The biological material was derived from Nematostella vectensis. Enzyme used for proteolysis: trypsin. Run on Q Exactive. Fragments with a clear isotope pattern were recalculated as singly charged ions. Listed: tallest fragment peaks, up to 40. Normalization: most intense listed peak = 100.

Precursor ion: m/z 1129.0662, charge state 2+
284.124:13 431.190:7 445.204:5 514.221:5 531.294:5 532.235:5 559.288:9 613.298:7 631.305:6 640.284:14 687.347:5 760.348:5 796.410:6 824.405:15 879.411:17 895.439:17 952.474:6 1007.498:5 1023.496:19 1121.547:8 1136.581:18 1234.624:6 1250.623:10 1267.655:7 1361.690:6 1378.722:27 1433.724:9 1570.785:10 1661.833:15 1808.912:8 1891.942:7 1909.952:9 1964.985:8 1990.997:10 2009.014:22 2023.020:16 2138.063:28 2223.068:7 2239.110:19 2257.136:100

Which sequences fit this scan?
AYGPGLQHAQLNKPADFTVET
Confidence: near certain, 99%
Competing matches: none

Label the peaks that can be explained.
284.124 -> int. PAD | 431.190 -> int. PADF | 531.294 -> a6 | 532.235 -> int. PADFT | 559.288 -> b6 | 631.305 -> int. PADFTV | 687.347 -> b7 | 796.410 -> a8 | 824.405 -> b8 | 879.411 -> y8 | 895.439 -> b9 | 1007.498 -> y9 | 1023.496 -> b10 | 1121.547 -> y10 | 1136.581 -> b11 | 1234.624 -> y11 | 1250.623 -> b12 | 1361.690 -> b13-17 | 1378.722 -> b13 | 1433.724 -> y13 | 1570.785 -> y14 | 1661.833 -> b16 | 1808.912 -> b17 | 1891.942 -> b18-18 | 1909.952 -> b18 | 1990.997 -> b19-18 | 2009.014 -> b19 | 2023.020 -> y19 | 2138.063 -> b20

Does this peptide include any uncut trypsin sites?
Zero.

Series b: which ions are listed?
b6, b7, b8, b9, b10, b11, b12, b13, b16, b17, b18, b19 and b20.